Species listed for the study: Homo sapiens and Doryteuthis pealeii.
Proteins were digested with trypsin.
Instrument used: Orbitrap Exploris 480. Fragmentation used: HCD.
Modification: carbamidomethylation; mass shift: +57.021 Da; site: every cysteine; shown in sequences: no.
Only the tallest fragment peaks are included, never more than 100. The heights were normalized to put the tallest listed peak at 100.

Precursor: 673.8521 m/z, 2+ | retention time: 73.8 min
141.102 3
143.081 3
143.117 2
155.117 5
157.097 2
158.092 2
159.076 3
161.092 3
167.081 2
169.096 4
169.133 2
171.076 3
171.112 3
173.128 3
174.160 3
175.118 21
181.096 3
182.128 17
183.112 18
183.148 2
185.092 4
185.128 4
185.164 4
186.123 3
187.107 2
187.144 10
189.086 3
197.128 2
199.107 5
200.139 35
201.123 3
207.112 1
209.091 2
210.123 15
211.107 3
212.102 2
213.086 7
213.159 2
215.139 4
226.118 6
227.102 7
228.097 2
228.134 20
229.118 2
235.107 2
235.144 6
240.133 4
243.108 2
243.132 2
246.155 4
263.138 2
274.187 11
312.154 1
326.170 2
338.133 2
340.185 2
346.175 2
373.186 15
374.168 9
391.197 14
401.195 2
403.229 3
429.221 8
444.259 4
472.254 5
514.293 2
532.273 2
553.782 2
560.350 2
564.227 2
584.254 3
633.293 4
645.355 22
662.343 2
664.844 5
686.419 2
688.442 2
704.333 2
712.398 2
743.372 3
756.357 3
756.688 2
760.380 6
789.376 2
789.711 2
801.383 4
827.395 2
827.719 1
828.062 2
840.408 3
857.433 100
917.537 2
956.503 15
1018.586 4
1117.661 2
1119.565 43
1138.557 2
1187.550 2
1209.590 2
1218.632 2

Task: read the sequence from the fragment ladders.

The precursor has m/z 673.8521 and charge 2+, which gives a neutral mass of 1345.690 Da.

y series, read from the C-terminus, beginning at water plus a proton (19.018):
y1 175.118: +156.100 = R
y2 274.187: +99.069 = V
y3 403.229: +129.042 = E
y4 532.273: +129.044 = E
y5 645.355: +113.082 = L/I
y6 760.380: +115.025 = D
y7 857.433: +97.053 = P
y8 956.503: +99.070 = V
y9 1119.565: +163.062 = Y
y10 1218.632: +99.067 = V
What is left from the last y ion to MH+: 128.06 = Q

The b ions, taken from the N-terminus, build up from a proton (1.007):
b2 228.134: +227.127 = perhaps A + R, or L/I + N, or Q + V (order unknown)
b3 391.197: +163.063 = Y

The matched sequence, QVYVPDIEEVR, has a theoretical mass of 1345.688 Da. The ladders do not distinguish L from I.

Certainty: 99%
Peak annotations:
y1+: 175.12
y2+: 274.19
y3+: 403.23
y4+: 532.27
y5+: 645.36
y6+: 760.38
y7+: 857.43
y7++: 429.22
y8+: 956.50
y9+: 1119.57
y10+: 1218.63
b2+: 228.13
b3+: 391.20
y1-NH3+: 158.09
y7-NH3+: 840.41
b2-H2O+: 210.12
b2-NH3+: 211.11
b3-H2O+: 373.19
b3-NH3+: 374.17
b4-H2O+: 472.25
a2+: 200.14
p-H2O++: 664.84
internal VP-CO: 169.13
internal PD-CO: 185.09
internal VP: 197.13
internal DI-CO: 201.12
internal PD: 213.09
internal IE-CO: 215.14
internal DI: 229.12
internal VY-CO: 235.14
internal IE: 243.13
internal VY: 263.14
internal VPD: 312.15
internal PDI: 326.17
internal PDIEE: 584.25